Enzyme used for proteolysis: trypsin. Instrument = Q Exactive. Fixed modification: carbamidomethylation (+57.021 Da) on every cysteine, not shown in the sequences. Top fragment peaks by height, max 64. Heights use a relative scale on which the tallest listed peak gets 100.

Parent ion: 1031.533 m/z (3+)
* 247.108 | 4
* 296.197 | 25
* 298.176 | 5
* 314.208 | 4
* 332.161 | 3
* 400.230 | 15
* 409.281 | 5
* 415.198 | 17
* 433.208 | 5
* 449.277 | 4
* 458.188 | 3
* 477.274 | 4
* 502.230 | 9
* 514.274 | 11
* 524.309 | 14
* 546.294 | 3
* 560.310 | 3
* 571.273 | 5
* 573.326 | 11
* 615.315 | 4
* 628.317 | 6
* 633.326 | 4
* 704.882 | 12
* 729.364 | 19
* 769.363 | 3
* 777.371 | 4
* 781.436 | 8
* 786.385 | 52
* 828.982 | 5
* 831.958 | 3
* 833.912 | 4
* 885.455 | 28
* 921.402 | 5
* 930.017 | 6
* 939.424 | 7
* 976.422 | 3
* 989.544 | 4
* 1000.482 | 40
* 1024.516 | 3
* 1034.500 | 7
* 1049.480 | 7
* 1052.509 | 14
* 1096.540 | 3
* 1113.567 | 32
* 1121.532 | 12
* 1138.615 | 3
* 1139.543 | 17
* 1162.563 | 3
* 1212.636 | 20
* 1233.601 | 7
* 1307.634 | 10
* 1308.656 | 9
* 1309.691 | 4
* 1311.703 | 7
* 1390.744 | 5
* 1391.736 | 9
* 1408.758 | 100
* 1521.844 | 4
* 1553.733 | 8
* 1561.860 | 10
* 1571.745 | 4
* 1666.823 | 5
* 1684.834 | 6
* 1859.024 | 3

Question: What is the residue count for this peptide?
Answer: It contains 29 residues.

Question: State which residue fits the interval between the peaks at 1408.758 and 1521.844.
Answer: It works out to 113.086, which fits leucine or isoleucine (L/I) (residue mass 113.084).

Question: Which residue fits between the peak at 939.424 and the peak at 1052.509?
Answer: Observed 113.085, residue mass 113.084, matched to leucine or isoleucine (L/I).

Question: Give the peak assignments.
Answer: 296.20 [b3-H2O], 298.18 [internal ISP], 314.21 [b3], 332.16 [internal PAY], 400.23 [y3], 409.28 [internal LPVV], 433.21 [internal PAYT], 449.28 [a4], 477.27 [b4], 514.27 [y4], 524.31 [internal PVVLD], 546.29 [internal PAYTL], 560.31 [b5-H2O], 628.32 [y5], 704.88 [y13(2+)], 729.36 [y6], 769.36 [y7-NH3], 786.39 [y7], 885.46 [y8], 939.42 [b9], 1000.48 [y9], 1024.52 [a10], 1034.50 [b10-H2O], 1052.51 [b10], 1096.54 [y10-NH3], 1113.57 [y10], 1121.53 [b11-H2O], 1139.54 [b11], 1212.64 [y11], 1307.63 [b13], 1308.66 [y25(2+)], 1311.70 [y12], 1390.74 [y13-H2O], 1391.74 [y13-NH3], 1408.76 [y13], 1521.84 [y14], 1553.73 [b15-H2O], 1571.75 [b15], 1666.82 [b16-H2O], 1684.83 [b16]

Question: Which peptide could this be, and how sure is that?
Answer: LSLYTSCGGISPAYTLPVVLDVGTNNPQR 0.99